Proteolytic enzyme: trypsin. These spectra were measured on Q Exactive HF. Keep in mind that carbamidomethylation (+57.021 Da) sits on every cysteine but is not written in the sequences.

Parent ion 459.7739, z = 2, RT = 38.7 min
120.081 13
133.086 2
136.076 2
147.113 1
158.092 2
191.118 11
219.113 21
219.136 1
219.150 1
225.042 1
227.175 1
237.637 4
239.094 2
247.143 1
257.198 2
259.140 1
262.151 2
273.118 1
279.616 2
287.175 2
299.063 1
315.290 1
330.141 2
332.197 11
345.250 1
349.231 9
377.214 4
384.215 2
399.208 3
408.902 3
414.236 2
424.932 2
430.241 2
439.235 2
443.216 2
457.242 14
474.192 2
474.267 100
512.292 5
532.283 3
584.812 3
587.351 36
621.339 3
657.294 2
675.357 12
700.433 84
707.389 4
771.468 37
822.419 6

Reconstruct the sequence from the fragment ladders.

Precursor (2+) at m/z 459.7739: neutral mass 917.533 Da.

Start at 19.018 (water plus a proton) and follow the y series from the C-terminus:
y ion 377.214: +358.196 = an unassigned stretch
y ion 474.267: +97.053 = P
y ion 587.351: +113.084 = L/I
y ion 700.433: +113.082 = L/I
y ion 771.468: +71.035 = A
The last y ion falls 147.07 short of MH+, which corresponds to F

Here is the b series, read from the N-terminus and starting from a proton (1.007):
b2 219.113: +218.106 = a gap consistent with A + F
b3 332.197: +113.084 = L/I

What the steps support is FALLP<gap 358.196>; they leave the rest open. Mass does not tell L from I, so L stands for either.

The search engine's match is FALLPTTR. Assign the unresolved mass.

- TTR: calculated 358.196, observed 358.196
Calculated mass 917.533 Da; observed 917.533 Da.

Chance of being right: 0.99
Interpreted peaks:
y(4)+	474.267
y(6)+	700.433
y(7)+	771.468
y(5)+	587.351
b(2)+	219.113
y(4)-NH3+	457.242
imm F	120.081
a(2)+	191.118
b(3)+	332.197
y(4)++	237.637
y(3)+	377.214
y(1)-NH3+	158.092
y(2)-NH3+	259.140
internal LL	227.175